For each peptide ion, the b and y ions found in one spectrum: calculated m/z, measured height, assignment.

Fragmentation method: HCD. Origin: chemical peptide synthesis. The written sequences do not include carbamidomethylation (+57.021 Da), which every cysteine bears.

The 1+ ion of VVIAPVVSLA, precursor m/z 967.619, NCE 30
```text
199.144  61 "b2"
203.139  12 "y2"
312.228  100 "b3"
389.239  14 "y4"
480.318  58 "b5"
579.386  38 "b6"
585.361  98 "y6"
656.398  14 "y7"
678.455  11 "b7"
765.487  11 "b8"
```

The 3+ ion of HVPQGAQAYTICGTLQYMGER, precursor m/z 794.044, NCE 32
```text
175.119  28 "y1"
237.135  53 "b2"
260.137  4 "b5²⁺"
295.656  18 "b6²⁺"
304.162  8 "y2"
359.685  14 "b7²⁺"
361.183  35 "y3"
395.204  33 "b8²⁺"
462.246  7 "b4"
476.735  4 "b9²⁺"
492.223  25 "y4"
519.267  25 "b5"
527.259  17 "b10²⁺"
590.305  22 "b6"
655.287  50 "y5"
718.363  39 "b7"
742.851  6 "b14²⁺"
783.345  65 "y6"
789.400  56 "b8"
896.429  31 "y7"
952.464  29 "b9"
997.477  21 "y8"
1053.511  26 "b10"
1054.499  100 "y9"
1166.595  22 "b11"
1214.529  100 "y10"
1326.626  4 "b12"
1327.613  22 "y11"
1428.661  14 "y12"
```

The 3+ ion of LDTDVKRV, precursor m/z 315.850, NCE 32
```text
118.086  3 "y1"
201.645  6 "y3²⁺"
229.118  8 "b2"
251.179  26 "y4²⁺"
274.187  20 "y2"
308.692  14 "y5²⁺"
359.216  14 "y6²⁺"
402.282  100 "y3"
416.730  6 "y7²⁺"
501.351  53 "y4"
616.378  65 "y5"
717.425  15 "y6"
```

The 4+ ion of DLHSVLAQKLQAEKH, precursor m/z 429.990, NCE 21
```text
156.077  13 "y1"
229.118  2 "b2"
284.172  1 "y2"
327.854  1 "y8³⁺"
333.184  6 "b6²⁺"
351.533  11 "y9³⁺"
366.177  5 "b3"
368.703  4 "b7²⁺"
389.228  15 "y10³⁺"
413.214  2 "y3"
427.248  10 "y7²⁺"
451.261  4 "y12³⁺"
453.209  5 "b4"
484.251  3 "y4"
491.277  31 "y8²⁺"
496.948  20 "y13³⁺"
526.796  100 "y9²⁺"
534.642  1 "y14³⁺"
552.278  27 "b5"
583.338  19 "y10²⁺"
665.362  12 "b6"
725.394  2 "y6"
736.399  2 "b7"
```

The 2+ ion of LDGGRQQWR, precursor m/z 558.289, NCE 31
```text
175.119  6 "y1"
444.233  100 "y7²⁺"
617.315  3 "y4"
941.459  3 "b8"
```

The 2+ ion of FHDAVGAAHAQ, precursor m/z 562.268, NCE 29
```text
147.076  76 "y1"
218.114  7 "y2"
285.135  97 "b2"
355.172  18 "y3"
400.162  26 "b3"
426.210  8 "y4"
453.714  29 "b9²⁺"
471.199  13 "b4"
488.733  28 "y10²⁺"
489.233  77 "b10²⁺"
554.268  100 "y6"
570.267  15 "b5"
653.337  9 "y7"
724.374  18 "y8"
769.363  16 "b8"
839.401  48 "y9"
```

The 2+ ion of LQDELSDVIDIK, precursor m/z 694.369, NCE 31
```text
147.113  19 "y1"
242.150  50 "b2"
260.197  40 "y2"
357.177  21 "b3"
375.224  30 "y3"
486.219  12 "b4"
488.308  23 "y4"
587.376  22 "y5"
599.304  4 "b5"
702.403  22 "y6"
789.435  62 "y7"
900.431  3 "b8"
902.519  33 "y8"
1031.562  18 "y9"
1128.542  8 "b10"
1146.589  100 "y10"
1274.647  4 "y11"
```

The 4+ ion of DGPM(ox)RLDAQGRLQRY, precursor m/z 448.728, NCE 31
```text
173.056  13 "b2"
182.081  28 "y1"
270.108  3 "b3"
287.126  2 "b5²⁺"
331.186  1 "y8³⁺"
338.182  4 "y2"
343.668  3 "b6²⁺"
396.727  18 "y6²⁺"
459.257  42 "y11³⁺"
460.757  26 "y7²⁺"
466.241  4 "y3"
496.275  100 "y8²⁺"
508.268  66 "y12³⁺"
540.619  59 "y13³⁺"
553.789  56 "y9²⁺"
559.627  16 "y14³⁺"
579.325  5 "y4"
610.331  37 "y10²⁺"
```

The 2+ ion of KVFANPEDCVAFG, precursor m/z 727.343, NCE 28
```text
223.108  100 "y2"
228.171  2 "b2"
294.145  15 "y3"
375.239  4 "b3"
393.711  2 "b7²⁺"
446.276  11 "b4"
451.224  7 "b8²⁺"
531.240  19 "b9²⁺"
560.319  18 "b5"
580.774  19 "b10²⁺"
616.292  16 "b11²⁺"
657.372  1 "b6"
689.827  3 "b12²⁺"
894.366  8 "y8"
901.441  14 "b8"
1061.472  33 "b9"
1160.541  30 "b10"
1231.578  64 "b11"
```

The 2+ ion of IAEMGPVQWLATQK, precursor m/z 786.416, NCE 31
```text
147.113  17 "y1"
185.128  82 "b2"
275.171  7 "y2"
314.171  77 "b3"
376.219  24 "y3"
445.212  5 "b4"
447.256  39 "y4"
502.233  5 "b5"
535.803  18 "y9²⁺"
560.340  21 "y5"
564.314  14 "y10²⁺"
629.834  12 "y11²⁺"
698.354  2 "b7"
746.420  37 "y6"
826.413  2 "b8"
874.478  34 "y7"
973.547  8 "y8"
1012.492  6 "b9"
1070.599  67 "y9"
1125.576  2 "b10"
1127.621  100 "y10"
1258.661  32 "y11"
1387.704  13 "y12"
1458.741  6 "y13"
```

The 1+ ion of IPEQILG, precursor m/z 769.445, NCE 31
```text
189.123  3 "y2"
211.144  11 "b2"
340.187  12 "b3"
430.266  3 "y4"
468.245  100 "b4"
581.329  51 "b5"
656.361  12 "y6"
694.413  8 "b6"
```

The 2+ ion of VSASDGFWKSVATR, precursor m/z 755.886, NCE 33
```text
175.119  25 "y1"
187.108  24 "b2"
258.145  8 "b3"
276.167  8 "y2"
345.177  4 "b4"
347.204  22 "y3"
424.243  10 "y7²⁺"
446.272  18 "y4"
460.204  10 "b5"
497.777  6 "y8²⁺"
517.225  2 "b6"
526.288  57 "y9²⁺"
533.304  82 "y5"
583.801  16 "y10²⁺"
618.306  6 "b12²⁺"
627.317  49 "y11²⁺"
661.399  78 "y6"
662.836  53 "y12²⁺"
664.294  8 "b7"
706.352  100 "y13²⁺"
847.478  90 "y7"
850.373  6 "b8"
994.547  27 "y8"
1051.568  63 "y9"
1065.500  4 "b10"
1164.568  2 "b11"
1166.595  37 "y10"
1235.605  6 "b12"
1253.627  41 "y11"
1324.664  20 "y12"
1411.696  10 "y13"
```